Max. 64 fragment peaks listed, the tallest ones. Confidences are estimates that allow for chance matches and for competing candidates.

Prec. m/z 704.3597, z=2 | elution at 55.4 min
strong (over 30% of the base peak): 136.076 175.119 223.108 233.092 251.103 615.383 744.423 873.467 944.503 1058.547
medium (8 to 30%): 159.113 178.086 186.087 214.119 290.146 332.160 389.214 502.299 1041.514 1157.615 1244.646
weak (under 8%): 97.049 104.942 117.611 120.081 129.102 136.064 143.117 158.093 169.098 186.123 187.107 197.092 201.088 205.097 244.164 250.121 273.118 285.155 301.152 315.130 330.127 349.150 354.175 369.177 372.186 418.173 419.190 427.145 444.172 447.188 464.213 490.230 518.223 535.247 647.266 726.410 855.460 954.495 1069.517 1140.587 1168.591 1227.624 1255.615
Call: YSVNAEELLVDR - 0.99
Mods: none | Mass error: +0.5 ppm | Intensity explained: 90% | Order taken from the database: none
Assignments:
y1	175.119
y2	290.146
y3	389.214
y4	502.299
y5	615.383
y6	744.423
y7	873.467
y8	944.503
y9	1058.547
y10	1157.615
y11	1244.646
b2	251.103
b4	464.213
b5	535.247
y1-NH3	158.093
y2-NH3	273.118
y3-NH3	372.186
y6-H2O	726.410
y7-H2O	855.460
y9-NH3	1041.514
y10-NH3	1140.587
y11-NH3	1227.624
b2-H2O	233.092
b3-H2O	332.160
b4-NH3	447.188
b5-NH3	518.223
b6-NH3	647.266
a2	223.108
internal SV-CO	159.113
internal SV-H2O	169.098
internal NA	186.087
internal VN-CO	186.123
internal SV	187.107
internal AE	201.088
internal VN	214.119
internal VNA	285.155
internal SVN	301.152
internal NAE	315.130
internal AEE	330.127
internal NAEE	444.172
imm(Y)	136.076

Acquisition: Source species: Maribacter sp. MAR_2009_72. Experimental condition: strain: MAR_2009_72 (DSM 29384); material: cells; medium: HaHa_100V with 0.3 g/L casamino acids; treatment: galactose; dose: 2 g/L; time: harvest at OD600 0.25. For digestion, trypsin was used. For these measurements the instrument was Q Exactive HF and fragmentation was done by HCD.